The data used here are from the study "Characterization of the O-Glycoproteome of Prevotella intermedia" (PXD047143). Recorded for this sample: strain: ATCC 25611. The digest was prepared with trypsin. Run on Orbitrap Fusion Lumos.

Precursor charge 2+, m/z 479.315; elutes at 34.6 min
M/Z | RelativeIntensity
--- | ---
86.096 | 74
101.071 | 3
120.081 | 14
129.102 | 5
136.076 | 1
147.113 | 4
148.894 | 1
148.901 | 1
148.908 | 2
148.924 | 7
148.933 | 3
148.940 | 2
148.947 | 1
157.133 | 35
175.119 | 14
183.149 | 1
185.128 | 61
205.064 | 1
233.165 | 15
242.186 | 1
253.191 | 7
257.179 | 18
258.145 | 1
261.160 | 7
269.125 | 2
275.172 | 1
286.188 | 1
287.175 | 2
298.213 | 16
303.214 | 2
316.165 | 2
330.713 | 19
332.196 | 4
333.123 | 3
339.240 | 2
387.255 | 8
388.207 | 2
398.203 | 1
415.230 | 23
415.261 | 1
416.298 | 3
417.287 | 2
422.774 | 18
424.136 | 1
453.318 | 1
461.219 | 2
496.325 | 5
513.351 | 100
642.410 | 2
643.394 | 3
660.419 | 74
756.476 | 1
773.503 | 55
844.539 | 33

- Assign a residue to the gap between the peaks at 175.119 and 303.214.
  The step is 128.095; lysine (K) has residue mass 128.095 and matches it.

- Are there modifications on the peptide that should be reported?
  The answer is no.

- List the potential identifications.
  * IAIFPLKR [secure, 99%]

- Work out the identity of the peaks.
  513.35 is y4, 86.10 is imm(L/I), 660.42 is y5, 185.13 is b2, 773.50 is y6, 157.13 is a2, 844.54 is y7, 330.71 is y5++, 257.18 is y4++, 422.77 is y7++, 298.21 is b3, 233.17 is int. IF-CO, 175.12 is y1, 120.08 is imm(F), 387.26 is y6++, 261.16 is int. IF, 496.33 is y4-NH3, 332.20 is int. AIF, 643.39 is y5-NH3, 416.30 is y3, 339.24 is int. PLK, 303.21 is y2, 242.19 is int. LK, 286.19 is y2-NH3, 756.48 is y6-NH3

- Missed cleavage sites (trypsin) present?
  1 missed: after K7.